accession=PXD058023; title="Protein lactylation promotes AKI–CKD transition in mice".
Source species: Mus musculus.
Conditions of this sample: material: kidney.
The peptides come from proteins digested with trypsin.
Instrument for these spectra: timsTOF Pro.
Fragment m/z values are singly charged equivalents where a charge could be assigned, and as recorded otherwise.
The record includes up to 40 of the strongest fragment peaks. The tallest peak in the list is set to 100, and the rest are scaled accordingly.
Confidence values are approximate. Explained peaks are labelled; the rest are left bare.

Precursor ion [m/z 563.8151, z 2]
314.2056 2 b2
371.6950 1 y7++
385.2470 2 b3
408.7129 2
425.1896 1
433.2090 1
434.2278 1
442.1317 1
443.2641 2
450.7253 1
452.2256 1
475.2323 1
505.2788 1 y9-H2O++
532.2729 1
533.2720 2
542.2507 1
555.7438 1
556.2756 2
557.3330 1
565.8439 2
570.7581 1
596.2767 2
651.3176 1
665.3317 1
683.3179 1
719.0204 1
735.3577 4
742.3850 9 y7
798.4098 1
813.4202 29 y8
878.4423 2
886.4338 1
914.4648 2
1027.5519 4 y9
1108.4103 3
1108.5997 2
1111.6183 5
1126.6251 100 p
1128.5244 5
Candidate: VK[hydroxyisobutyryl]AEGPGLNR [0.30]